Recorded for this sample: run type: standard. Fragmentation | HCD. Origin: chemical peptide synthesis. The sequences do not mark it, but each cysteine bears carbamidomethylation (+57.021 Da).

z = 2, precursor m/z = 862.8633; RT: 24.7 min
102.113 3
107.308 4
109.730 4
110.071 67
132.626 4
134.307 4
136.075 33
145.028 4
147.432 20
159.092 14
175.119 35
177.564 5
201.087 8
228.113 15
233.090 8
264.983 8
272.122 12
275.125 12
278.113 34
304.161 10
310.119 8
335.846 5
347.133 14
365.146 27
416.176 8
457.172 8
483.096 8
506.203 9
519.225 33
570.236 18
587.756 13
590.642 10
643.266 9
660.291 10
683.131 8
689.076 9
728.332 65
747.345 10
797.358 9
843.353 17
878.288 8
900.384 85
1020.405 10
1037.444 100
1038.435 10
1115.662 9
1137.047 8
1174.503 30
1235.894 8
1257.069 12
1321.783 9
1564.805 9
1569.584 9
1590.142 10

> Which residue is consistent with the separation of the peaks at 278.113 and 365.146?
Observed 87.033, residue mass 87.032, matched to serine (S).

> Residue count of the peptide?
The peptide has 13 residues.

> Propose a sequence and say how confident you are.
YNSWHHGDFNYER (0.99)

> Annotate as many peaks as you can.
175.12 is y1; 304.16 is y2; 728.33 is y5; 900.38 is y7; 1037.44 is y8; 519.23 is y8 2+; 1174.50 is y9; 587.76 is y9 2+; 278.11 is b2; 365.15 is b3; 347.13 is b3-H2O; 275.13 is internal-HH; 110.07 is immonium H; 136.08 is immonium Y; 159.09 is immonium W

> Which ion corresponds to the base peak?
m/z 1037.444 represents y8, namely the last 8 residues (HGDFNYER), charge 1+.